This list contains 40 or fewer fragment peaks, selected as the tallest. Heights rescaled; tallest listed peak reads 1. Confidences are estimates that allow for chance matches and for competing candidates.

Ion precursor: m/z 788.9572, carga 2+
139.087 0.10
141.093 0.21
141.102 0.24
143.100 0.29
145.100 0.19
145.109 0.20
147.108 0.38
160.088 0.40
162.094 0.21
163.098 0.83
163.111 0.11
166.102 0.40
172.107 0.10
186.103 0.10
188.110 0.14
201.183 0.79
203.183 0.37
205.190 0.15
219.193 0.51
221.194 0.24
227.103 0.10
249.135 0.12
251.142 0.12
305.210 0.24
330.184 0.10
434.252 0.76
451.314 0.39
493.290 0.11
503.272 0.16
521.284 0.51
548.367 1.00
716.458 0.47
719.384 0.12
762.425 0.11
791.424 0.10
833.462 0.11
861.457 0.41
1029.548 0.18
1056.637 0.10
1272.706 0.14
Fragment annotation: [(451.314, "y_1"), (548.367, "y_2"), (716.458, "y_4"), (1056.637, "y_8"), (434.252, "b_1"), (521.284, "b_2"), (719.384, "b_4"), (861.457, "b_6"), (1029.548, "b_8"), (503.272, "b_2-H2O"), (493.290, "a_2"), (833.462, "a_6"), (305.210, "tag ion")]
Plausible peptides: {"(itraq8)-ESPTAAPAPK(itraq8)": "99%"}
Modified residues: an iTRAQ 8-plex tag on the N-terminus and an iTRAQ 8-plex tag on K10
Formula: C56[13C]14H117N17[15N]2O21
Mass error: -5.3 ppm
Matched intensity: 40%
Bond coverage: 6 of 9

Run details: The biological source of the sample is Microcystis aeruginosa. The proteins underwent trypsin digestion. Tandem mass spectra were obtained on Q Exactive HF by means of HCD fragmentation.